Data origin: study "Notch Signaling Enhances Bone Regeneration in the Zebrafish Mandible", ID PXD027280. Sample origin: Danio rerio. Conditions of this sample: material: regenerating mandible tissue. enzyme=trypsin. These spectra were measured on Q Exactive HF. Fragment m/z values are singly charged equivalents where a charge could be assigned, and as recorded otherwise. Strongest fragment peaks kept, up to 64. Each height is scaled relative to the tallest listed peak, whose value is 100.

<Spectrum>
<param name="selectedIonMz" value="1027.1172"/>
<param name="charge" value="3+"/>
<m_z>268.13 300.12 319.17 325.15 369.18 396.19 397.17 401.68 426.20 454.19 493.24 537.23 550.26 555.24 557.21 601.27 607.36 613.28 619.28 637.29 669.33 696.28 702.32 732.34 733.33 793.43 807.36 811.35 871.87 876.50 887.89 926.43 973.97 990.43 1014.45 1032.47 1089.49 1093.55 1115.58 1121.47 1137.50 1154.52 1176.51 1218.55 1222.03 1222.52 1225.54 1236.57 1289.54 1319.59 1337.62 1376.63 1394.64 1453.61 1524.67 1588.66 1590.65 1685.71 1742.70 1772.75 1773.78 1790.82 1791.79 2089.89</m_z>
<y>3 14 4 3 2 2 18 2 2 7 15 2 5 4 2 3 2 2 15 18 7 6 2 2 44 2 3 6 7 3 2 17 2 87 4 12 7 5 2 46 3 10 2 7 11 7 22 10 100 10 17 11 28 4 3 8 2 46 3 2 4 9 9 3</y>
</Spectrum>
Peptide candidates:
1) GP[+15.9949]PGPAGSP[+15.9949]GPQGFTGPP[+15.9949]GEP[+15.9949]GEP[+15.9949]GSP[+15.9949]GPM[+15.9949]GSR - 0.30
2) GPP[+15.9949]GPAGSP[+15.9949]GPQGFTGPP[+15.9949]GEP[+15.9949]GEP[+15.9949]GSPGP[+15.9949]M[+15.9949]GSR - 0.30
3) GP[+15.9949]PGPAGSP[+15.9949]GPQGFTGPP[+15.9949]GEP[+15.9949]GEP[+15.9949]GSP[+15.9949]GP[+15.9949]MGSR - 0.05
4) other - 0.35
The doubt is over which residue is modified.
Fragment assignments, assuming the first: 268.13 b3, 300.12 internal P[+15.9949]GE, 319.17 y3, 325.15 b4, 369.18 internal TGPP[+15.9949], 396.19 internal P[+15.9949]GPQ, 397.17 internal PP[+15.9949]GE, 401.68 y8-H2O²⁺, 426.20 internal PAGSP[+15.9949], 493.24 b6, 550.26 b7, 619.28 b8-H2O, 637.29 b8, 669.33 y7-CH4SO, 732.34 b9-H2O, 733.33 y7, 807.36 b10, 871.87 y18²⁺, 926.43 y10-CH4SO, 990.43 y10, 1014.45 b12-H2O, 1032.47 b12, 1089.49 b13, 1176.51 y12, 1218.55 b14-H2O, 1222.03 y25²⁺, 1225.54 y13-CH4SO, 1236.57 b14, 1289.54 y13, 1319.59 b15-H2O, 1337.62 b15, 1376.63 b16-H2O, 1394.64 b16, 1588.66 y16, 1685.71 y17, 1742.70 y18, 1773.78 b20-NH3, 1790.82 b20, 2089.89 b23